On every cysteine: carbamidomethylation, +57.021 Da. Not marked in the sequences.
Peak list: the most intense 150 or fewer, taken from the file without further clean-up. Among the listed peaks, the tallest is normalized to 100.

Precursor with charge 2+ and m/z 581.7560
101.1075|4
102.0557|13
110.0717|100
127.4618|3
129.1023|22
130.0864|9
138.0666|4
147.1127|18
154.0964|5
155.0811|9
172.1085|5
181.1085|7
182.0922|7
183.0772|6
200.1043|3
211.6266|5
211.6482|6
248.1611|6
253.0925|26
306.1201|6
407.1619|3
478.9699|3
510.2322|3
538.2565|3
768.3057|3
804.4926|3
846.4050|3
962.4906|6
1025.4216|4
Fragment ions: 101.11 imm(K), 110.07 imm(H), 129.10 y1-H2O+, 130.09 y1-NH3+, 147.11 y1+, 248.16 y2+, 253.09 b2+, 306.12 b3-H2O+, 407.16 b4-H2O+, 510.23 y4+, 538.26 b5+, 768.31 b7+
Top hit: HDATIDDM(ox)TK (firm)
PTMs: oxidation on M8
Precursor error: +0.2 ppm
Share of listed intensity explained: 69%
Bonds covered: 6 of 9
Measured neutral mass: 1161.497 Da

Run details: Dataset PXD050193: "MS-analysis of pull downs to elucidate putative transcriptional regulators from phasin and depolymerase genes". The sample analysed here came from Cupriavidus necator H16. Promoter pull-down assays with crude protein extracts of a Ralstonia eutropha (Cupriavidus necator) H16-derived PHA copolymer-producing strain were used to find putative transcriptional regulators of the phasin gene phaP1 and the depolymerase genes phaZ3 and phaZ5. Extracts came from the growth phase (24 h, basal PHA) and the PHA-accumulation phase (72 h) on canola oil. Experimental condition: strain: Re2058/pCB113 (derived from H16); material: promoter pull-down eluate from crude protein extract; medium: mineral salts medium with canola oil and urea; treatment: promoter DNA pull-down. Protease used: trypsin. The mass spectrometer was Q Exactive HF. Fragment m/z values are singly charged equivalents where a charge could be assigned, and as recorded otherwise.